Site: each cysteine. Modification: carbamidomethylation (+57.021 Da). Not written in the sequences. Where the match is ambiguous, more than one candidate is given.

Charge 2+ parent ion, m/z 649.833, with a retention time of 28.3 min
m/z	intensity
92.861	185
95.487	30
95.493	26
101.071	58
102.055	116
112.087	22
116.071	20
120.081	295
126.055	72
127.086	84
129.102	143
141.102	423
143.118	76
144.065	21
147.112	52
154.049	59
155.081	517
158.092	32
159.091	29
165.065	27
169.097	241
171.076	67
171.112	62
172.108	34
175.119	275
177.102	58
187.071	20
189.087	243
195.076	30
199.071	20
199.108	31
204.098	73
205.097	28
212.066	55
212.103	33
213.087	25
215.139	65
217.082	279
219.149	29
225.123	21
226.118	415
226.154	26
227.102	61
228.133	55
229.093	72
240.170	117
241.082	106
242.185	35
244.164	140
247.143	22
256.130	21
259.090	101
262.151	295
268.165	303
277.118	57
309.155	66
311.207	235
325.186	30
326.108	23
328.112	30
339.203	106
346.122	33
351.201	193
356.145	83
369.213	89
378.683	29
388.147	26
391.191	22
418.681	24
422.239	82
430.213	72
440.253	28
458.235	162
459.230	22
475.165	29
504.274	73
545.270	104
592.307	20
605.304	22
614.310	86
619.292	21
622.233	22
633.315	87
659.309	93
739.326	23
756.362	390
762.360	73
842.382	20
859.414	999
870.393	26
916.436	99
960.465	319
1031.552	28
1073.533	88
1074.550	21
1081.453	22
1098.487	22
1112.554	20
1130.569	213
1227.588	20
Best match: APGLTPEELESR
Confidence in the match: very high
Mods: none
Calculated mass: 1297.6514 Da
Share of listed intensity explained: 48%
Cleavages seen: 11 of 11
Protein: Cation efflux system protein (LMG27198_29570, A0A9W6LSR3)
Position in protein: 53-64
Order not fixed by the main ion series: none
Fragment assignments: 102.055 is imm. E, 112.087 is imm. R-NH3, 141.102 is a_2, 158.092 is y_1-NH3, 169.097 is b_2, 175.119 is y_1, 226.118 is b_3, 262.151 is y_2, 268.165 is internal PGL, 311.207 is a_4, 339.203 is b_4, 356.145 is internal PEE, 369.213 is internal PGLT, 391.191 is y_3, 422.239 is b_5-H2O, 430.213 is y_7 2+, 440.253 is b_5, 504.274 is y_4, 605.304 is y_11-H2O 2+, 614.310 is y_11 2+, 633.315 is y_5, 762.360 is y_6, 842.382 is y_7-NH3, 859.414 is y_7, 960.465 is y_8, 1073.533 is y_9, 1112.554 is y_10-H2O, 1130.569 is y_10

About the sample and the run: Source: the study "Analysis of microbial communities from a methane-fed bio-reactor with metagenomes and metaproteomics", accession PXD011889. The sample: organism: bioreactor microbial community (Methylocystis, Pseudoxanthomonas, Meiothermus); treatment: methane with selenate as electron acceptor. Proteolytic enzyme: trypsin. Fragment spectra were generated by HCD and measured on Q Exactive Plus.